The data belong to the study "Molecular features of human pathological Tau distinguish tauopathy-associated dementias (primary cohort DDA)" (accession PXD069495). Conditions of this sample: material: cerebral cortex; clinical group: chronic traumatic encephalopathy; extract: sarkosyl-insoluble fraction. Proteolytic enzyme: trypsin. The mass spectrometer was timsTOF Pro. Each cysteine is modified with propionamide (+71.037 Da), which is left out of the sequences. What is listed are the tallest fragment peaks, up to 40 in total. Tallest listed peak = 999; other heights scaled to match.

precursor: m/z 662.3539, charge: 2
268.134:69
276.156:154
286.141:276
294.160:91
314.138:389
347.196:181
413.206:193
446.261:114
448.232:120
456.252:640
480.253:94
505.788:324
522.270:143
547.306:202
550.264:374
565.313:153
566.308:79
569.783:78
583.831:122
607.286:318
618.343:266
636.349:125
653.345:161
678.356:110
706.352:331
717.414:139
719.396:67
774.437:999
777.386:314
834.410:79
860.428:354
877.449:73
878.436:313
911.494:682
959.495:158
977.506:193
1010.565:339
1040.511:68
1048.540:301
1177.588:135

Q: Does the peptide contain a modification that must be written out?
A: Yes, the peptide carries formylation on the N-terminus.

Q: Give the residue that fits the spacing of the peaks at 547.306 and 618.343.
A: The gap comes to 71.037. The residue that fits is alanine (A), residue mass 71.037.

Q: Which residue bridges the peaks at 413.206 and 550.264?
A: Gap: 137.058 | Match: histidine (H) | Residue mass: 137.059

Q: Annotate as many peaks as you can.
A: 276.156: y2, 347.196: y3, 446.261: y4, 547.306: y5, 618.343: y6, 717.414: y7, 774.437: y8, 911.494: y9, 456.252: y9++, 1010.565: y10, 505.788: y10++, 583.831: y12++, 314.138: b3, 413.206: b4, 550.264: b5, 607.286: b6, 706.352: b7, 777.386: b8, 878.436: b9, 977.506: b10, 1048.540: b11, 1177.588: b12, 860.428: b9-H2O, 959.495: b10-H2O, 480.253: b10-H2O++, 286.141: a3, 522.270: a5, 678.356: a7, 653.345: p-H2O++

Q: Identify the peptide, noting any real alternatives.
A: [Formyl]-EGVVHGVATVAEK (prob. 90%)

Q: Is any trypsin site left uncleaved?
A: Zero.

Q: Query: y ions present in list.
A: y2, y3, y4, y5, y6, y7, y8, y9, y10 and y12.

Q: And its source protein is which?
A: Alpha-synuclein (SNCA, P37840), residues 46 to 58.

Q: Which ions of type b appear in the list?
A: b3, b4, b5, b6, b7, b8, b9, b10, b11 and b12.